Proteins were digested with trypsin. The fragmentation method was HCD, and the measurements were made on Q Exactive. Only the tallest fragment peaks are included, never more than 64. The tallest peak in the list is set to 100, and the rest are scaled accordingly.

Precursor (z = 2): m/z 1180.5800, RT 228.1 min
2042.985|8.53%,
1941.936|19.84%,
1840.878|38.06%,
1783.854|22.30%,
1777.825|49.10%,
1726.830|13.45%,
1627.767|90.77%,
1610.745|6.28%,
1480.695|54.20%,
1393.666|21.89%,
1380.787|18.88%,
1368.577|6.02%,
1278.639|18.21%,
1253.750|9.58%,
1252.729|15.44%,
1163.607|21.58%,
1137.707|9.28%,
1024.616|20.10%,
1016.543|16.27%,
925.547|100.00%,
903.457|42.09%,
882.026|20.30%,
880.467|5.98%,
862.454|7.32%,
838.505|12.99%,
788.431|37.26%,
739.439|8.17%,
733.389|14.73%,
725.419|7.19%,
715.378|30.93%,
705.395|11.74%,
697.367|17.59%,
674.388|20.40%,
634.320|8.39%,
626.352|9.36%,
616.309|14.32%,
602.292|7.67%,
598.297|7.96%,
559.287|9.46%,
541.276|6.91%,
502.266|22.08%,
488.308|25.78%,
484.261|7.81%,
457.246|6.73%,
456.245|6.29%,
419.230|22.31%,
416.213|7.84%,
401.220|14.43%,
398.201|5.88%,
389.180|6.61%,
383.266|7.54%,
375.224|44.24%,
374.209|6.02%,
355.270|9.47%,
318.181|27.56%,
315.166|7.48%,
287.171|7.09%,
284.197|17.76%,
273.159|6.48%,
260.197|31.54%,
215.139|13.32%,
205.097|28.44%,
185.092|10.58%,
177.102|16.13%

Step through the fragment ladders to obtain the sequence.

Precursor neutral mass is 2359.145 Da (m/z 1180.5800, charge state 2+).

y series from the C-terminal end, starting value H2O + H+ (19.018):
y2 260.197: +241.179 = possibly K + L/I
y3 375.224: +115.027 = D
y4 488.308: +113.084 = L/I
y5 674.388: +186.080 = W
y6 788.431: +114.043 = N
y7 903.457: +115.026 = D
y8 1016.543: +113.086 = L/I
y9 1163.607: +147.064 = F
y10 1278.639: +115.032 = D
y11 1393.666: +115.027 = D
y12 1480.695: +87.029 = S
y13 1627.767: +147.072 = F
y14 1726.830: +99.063 = V
y15 1783.854: +57.024 = G
y16 1840.878: +57.024 = G
y17 1941.936: +101.058 = T
y18 2042.985: +101.049 = T
Gap between the last y ion and the whole peptide (MH+): 317.17 = a stretch that the mass alone does not identify

b-ion ladder, read starting at the N-terminus, from a single proton (1.007):
b2 205.097: +204.090 = possibly F + G
b3 318.181: +113.084 = L/I
b4 419.230: +101.049 = T
b ion 634.320: +215.090 = possibly N + T, or Q + S
b ion 733.389: +99.069 = V

Result: <204.090>LTTGGVFSDDFLDNWLD<241.179>, incomplete where a mass is shown. L is written for L/I.

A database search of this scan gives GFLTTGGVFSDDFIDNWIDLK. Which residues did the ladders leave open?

Gap 204.090 -> GF (204.090)
Gap 241.179 -> LK (241.179)
Its calculated mass is 2359.137 Da, and the precursor gives 2359.145.

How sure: firm, 99%
Matched peaks:
- 177.10: a2
- 205.10: b2
- 215.14: internal LT
- 260.20: y2
- 315.17: internal TGGV
- 318.18: b3
- 375.22: y3
- 401.22: b4-H2O
- 419.23: b4
- 488.31: y4
- 502.27: b5-H2O
- 559.29: b6-H2O
- 616.31: b7-H2O
- 634.32: b7
- 674.39: y5
- 705.40: a8
- 715.38: b8-H2O
- 733.39: b8
- 788.43: y6
- 862.45: b9-H2O
- 903.46: y7
- 1016.54: y8
- 1163.61: y9
- 1278.64: y10
- 1393.67: y11
- 1480.70: y12
- 1610.75: y13-NH3
- 1627.77: y13
- 1726.83: y14
- 1783.85: y15
- 1840.88: y16
- 1941.94: y17
- 2042.99: y18